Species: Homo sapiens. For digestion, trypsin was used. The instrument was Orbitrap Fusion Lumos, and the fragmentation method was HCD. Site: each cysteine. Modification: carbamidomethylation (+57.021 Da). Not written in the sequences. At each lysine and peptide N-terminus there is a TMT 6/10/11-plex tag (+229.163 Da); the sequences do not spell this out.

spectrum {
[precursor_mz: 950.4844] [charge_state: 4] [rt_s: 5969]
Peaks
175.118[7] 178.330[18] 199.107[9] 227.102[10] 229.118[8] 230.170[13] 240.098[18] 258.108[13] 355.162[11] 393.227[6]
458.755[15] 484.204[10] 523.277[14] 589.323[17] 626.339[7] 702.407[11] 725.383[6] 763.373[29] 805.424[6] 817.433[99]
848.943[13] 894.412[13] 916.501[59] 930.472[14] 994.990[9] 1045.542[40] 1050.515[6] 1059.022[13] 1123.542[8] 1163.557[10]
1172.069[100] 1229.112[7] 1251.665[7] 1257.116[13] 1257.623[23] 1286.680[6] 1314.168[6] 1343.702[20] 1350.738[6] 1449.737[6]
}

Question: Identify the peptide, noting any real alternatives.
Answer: LMDLDVEQLGIPEQEYSCVVKMPSGEFAR
Probability correct: 0.99

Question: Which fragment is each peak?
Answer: 1172.069 (y18++), 817.433 (b5), 916.501 (b6), 1045.542 (b7), 763.373 (y7), 1257.623 (y20++ M+1), 1343.702 (b10), 240.098 (internal EQ-H2O), 589.323 (b3), 930.472 (y14++), 848.943 (y13++), 1257.116 (y20++), 230.170 (intact tag), 258.108 (internal EQ), 1059.022 (y16++), 894.412 (y8), 702.407 (b4), 355.162 (internal PEQ), 1163.557 (y18-NH3++), 227.102 (internal PE), 484.204 (internal PEQE), 994.990 (y15++), 199.107 (internal PE-CO), 229.118 (internal DL), 1123.542 (y17++), 1251.665 (y9), 175.118 (y1), 626.339 (y9++), 1350.738 (y10), 393.227 (y3), 805.424 (y12++), 1286.680 (b9), 1050.515 (y16-NH3++)

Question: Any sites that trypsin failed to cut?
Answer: Count: 1. Location: after K21.

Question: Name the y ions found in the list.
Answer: y1, y3, y7, y8, y9, y10, y12, y13, y14, y15, y16, y17, y18 and y20.